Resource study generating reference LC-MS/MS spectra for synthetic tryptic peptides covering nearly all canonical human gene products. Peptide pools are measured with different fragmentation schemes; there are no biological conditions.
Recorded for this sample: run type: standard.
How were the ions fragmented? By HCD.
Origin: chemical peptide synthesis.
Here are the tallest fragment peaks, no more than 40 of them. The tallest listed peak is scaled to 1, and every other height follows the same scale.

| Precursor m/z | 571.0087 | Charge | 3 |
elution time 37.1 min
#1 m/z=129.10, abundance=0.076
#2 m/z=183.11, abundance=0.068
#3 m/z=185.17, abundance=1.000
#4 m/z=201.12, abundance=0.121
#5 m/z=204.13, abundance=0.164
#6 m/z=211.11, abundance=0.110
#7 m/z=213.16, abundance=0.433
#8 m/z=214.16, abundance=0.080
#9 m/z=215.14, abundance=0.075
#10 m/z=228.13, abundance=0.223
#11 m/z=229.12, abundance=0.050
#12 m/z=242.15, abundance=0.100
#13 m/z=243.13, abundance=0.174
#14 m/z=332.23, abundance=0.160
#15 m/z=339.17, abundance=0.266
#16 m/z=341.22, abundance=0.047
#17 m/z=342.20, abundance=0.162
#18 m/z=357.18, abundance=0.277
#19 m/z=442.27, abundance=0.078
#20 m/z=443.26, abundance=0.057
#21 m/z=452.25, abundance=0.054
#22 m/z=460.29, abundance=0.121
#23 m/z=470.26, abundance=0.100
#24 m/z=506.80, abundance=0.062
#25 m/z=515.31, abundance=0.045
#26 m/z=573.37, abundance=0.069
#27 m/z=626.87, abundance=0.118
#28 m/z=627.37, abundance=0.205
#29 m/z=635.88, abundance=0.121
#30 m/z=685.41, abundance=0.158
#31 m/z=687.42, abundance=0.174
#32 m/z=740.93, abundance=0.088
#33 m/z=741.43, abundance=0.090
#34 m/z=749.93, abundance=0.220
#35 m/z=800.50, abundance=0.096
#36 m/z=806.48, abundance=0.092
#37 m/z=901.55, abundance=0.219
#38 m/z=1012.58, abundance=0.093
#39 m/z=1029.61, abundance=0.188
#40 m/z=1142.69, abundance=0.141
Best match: VLEVQIQTLNIQKGK
Conf.: 99%
Mods: none | Chemical formula: C76H135N21O23 | Matched intensity: 98% | Backbone bonds with an ion: 13 of 14 | Precursor neutral mass: 1710.004 Da
Labelled peaks:
#1 m/z=129.10, abundance=0.076, id=y1-H2O
#2 m/z=183.11, abundance=0.068, id=unassigned
#3 m/z=185.17, abundance=1.000, id=a2
#4 m/z=201.12, abundance=0.121, id=int(EV-CO)
#5 m/z=204.13, abundance=0.164, id=y2
#6 m/z=211.11, abundance=0.110, id=int(EV-H2O)
#7 m/z=213.16, abundance=0.433, id=b2
#8 m/z=214.16, abundance=0.080, id=int(QI-CO)
#9 m/z=215.14, abundance=0.075, id=int(TL)
#10 m/z=228.13, abundance=0.223, id=int(VQ)
#11 m/z=229.12, abundance=0.050, id=int(EV)
#12 m/z=242.15, abundance=0.100, id=int(QI)
#13 m/z=243.13, abundance=0.174, id=int(LE)
#14 m/z=332.23, abundance=0.160, id=y3
#15 m/z=339.17, abundance=0.266, id=int(EVQ-H2O)
#16 m/z=341.22, abundance=0.047, id=int(VQI)
#17 m/z=342.20, abundance=0.162, id=b3
#18 m/z=357.18, abundance=0.277, id=int(EVQ)
#19 m/z=442.27, abundance=0.078, id=y8-H2O++
#20 m/z=443.26, abundance=0.057, id=y4-NH3
#21 m/z=452.25, abundance=0.054, id=unassigned
#22 m/z=460.29, abundance=0.121, id=y4
#23 m/z=470.26, abundance=0.100, id=int(LEVQ)
#24 m/z=506.80, abundance=0.062, id=y9-NH3++
#25 m/z=515.31, abundance=0.045, id=y9++
#26 m/z=573.37, abundance=0.069, id=y5
#27 m/z=626.87, abundance=0.118, id=y11-H2O++
#28 m/z=627.37, abundance=0.205, id=y11-NH3++
#29 m/z=635.88, abundance=0.121, id=y11++
#30 m/z=685.41, abundance=0.158, id=y12++
#31 m/z=687.42, abundance=0.174, id=y6
#32 m/z=740.93, abundance=0.088, id=y13-H2O++
#33 m/z=741.43, abundance=0.090, id=y13-H2O++ isotope
#34 m/z=749.93, abundance=0.220, id=y13++
#35 m/z=800.50, abundance=0.096, id=y7
#36 m/z=806.48, abundance=0.092, id=y14++
#37 m/z=901.55, abundance=0.219, id=y8
#38 m/z=1012.58, abundance=0.093, id=y9-NH3
#39 m/z=1029.61, abundance=0.188, id=y9
#40 m/z=1142.69, abundance=0.141, id=y10